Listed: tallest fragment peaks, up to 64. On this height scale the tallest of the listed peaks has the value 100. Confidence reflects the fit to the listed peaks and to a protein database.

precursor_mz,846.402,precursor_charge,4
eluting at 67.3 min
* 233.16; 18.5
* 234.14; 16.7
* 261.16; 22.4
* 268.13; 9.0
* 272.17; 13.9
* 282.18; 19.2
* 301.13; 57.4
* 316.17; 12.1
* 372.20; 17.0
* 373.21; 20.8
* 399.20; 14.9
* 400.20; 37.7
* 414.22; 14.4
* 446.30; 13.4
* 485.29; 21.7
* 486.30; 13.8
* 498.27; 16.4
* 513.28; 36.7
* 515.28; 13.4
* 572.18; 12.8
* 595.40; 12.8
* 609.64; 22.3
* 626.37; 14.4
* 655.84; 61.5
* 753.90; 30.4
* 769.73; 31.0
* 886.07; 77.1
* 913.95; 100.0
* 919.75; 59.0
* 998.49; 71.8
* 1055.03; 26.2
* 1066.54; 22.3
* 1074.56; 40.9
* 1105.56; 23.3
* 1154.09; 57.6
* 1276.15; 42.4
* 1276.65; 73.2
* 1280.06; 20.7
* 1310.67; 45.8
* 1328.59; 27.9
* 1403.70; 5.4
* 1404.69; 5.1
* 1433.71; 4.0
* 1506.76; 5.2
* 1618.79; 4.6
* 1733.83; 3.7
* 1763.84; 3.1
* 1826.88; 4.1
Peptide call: GGWVLITPDEDDEEPEEEDQEIKDKTLPR [90%]
Modifications: none
Monoisotopic mass: 3381.5736 Da
Matched intensity: 41%
Bonds covered: 9 of 28
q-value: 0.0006
Neutral mass: 3381.579 Da
Peak annotations: y15++ (913.95), y22+++ (886.07), y23+++ (919.75), b3 (301.13), b4 (400.20), b5 (513.28), y22++ (1328.59), y15+++ (609.64), a5 (485.29), y21++ (1280.06), a4 (372.20), b6 (626.37), y2 (272.17), y4 (486.30), PDEDD internal (572.18)

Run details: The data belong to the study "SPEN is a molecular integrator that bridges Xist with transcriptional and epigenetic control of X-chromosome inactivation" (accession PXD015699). Sample species: Mus musculus. Digestion of the proteins employed trypsin. The mass spectrometer used was Q Exactive HF-X, with HCD as the fragmentation method.